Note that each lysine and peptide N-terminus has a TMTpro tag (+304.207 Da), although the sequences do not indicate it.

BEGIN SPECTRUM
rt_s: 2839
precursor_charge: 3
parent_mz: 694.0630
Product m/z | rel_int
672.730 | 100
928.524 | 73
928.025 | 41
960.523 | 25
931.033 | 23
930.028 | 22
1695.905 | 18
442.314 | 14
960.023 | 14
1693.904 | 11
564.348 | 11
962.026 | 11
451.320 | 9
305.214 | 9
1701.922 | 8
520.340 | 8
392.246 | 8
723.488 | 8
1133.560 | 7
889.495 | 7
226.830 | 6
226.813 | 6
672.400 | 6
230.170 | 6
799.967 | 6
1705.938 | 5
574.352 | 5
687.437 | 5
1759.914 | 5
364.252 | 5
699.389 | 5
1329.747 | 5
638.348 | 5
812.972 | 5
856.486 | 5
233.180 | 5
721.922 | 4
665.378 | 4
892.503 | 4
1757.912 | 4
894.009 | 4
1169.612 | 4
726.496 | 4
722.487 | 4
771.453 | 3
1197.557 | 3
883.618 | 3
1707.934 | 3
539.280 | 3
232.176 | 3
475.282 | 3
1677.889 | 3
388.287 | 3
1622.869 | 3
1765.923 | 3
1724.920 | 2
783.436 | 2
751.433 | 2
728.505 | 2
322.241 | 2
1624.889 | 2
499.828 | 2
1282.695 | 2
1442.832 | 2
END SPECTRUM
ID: SM[+15.9949]VISDEDKK, probability 90%
Elemental formula: C71[13C]21H157N15[15N]6O29S | Share of listed intensity explained: 37% | Bond coverage: 8 of 9 | Species: Bdellovibrio bacteriovorus | Precursor neutral mass: 2079.167 Da | Order not shown by the fragments: S5-D6
Peak labels: {"y1": 451.320, "y2": 883.618, "y2++": 442.314, "y3++": 499.828, "y4++": 564.348, "y6": 1329.747, "y6++": 665.378, "y7": 1442.832, "y7++": 721.922, "y8++": 771.453, "b1": 392.246, "b2": 539.280, "b3": 638.348, "b4": 751.433, "b8": 1197.557, "b2-CH4SO": 475.282, "b3-CH4SO": 574.352, "b4-CH4SO": 687.437, "b6-CH4SO": 889.495, "b8-CH4SO": 1133.560, "a1": 364.252, "precursor-CH4SO+++": 672.730, "whole tag": 305.214}

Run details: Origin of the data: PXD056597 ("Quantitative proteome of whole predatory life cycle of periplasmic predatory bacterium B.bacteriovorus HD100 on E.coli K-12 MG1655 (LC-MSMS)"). In terms of species, the sample is from Bdellovibrio bacteriovorus HD100. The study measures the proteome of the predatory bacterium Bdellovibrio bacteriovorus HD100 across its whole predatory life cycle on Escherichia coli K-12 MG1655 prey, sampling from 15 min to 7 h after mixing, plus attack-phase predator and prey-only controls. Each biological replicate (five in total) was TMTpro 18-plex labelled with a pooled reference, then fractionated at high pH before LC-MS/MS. Cell pellets boiled in SDS/DTT, SP3 cleanup, trypsin digestion, TMTpro 18-plex labelling with pooled reference, high-pH reversed-phase prefractionation into 9 pools, nano-LC C18 DDA on Orbitrap with HCD. Sample details: strain: HD100 and K-12 MG1655; material: cell pellet; genotype: wild type; medium: Ca/HEPES buffer. enzyme=trypsin. Instrument | Orbitrap Fusion Lumos.